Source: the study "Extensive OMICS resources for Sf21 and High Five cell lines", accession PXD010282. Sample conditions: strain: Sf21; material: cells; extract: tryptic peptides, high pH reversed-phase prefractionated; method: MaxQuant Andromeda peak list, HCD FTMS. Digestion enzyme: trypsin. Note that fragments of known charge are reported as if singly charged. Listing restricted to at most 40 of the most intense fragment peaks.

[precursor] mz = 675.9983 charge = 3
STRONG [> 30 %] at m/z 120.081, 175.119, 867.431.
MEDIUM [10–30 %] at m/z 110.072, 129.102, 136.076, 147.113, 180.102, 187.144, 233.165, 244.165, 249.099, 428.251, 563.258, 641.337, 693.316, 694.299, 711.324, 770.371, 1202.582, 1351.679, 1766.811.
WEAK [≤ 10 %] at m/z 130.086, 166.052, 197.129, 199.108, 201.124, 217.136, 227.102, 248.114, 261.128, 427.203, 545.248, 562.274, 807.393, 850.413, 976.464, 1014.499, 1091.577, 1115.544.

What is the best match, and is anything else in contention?
* QHISNMLSTFPETLHDR - 99%

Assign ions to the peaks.
Imm-H = 110.072; Imm-F = 120.081; y1 = 175.119; int(PE-CO) = 199.108; int(IS) = 201.124; int(PE) = 227.102; b2-H2O = 248.114; b2-NH3 = 249.099; y3 = 427.203; b5-H2O = 562.274; b5-NH3 = 563.258; y5 = 641.337; b6-H2O = 693.316; b6-NH3 = 694.299; b6 = 711.324; y6 = 770.371; y7-NH3 = 850.413; y7 = 867.431; y8 = 1014.499; y9 = 1115.544; y10 = 1202.582

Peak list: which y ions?
y1, y3, y5, y6, y7, y8, y9 and y10.

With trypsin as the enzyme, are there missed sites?
Zero missed sites.

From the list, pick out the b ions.
b6.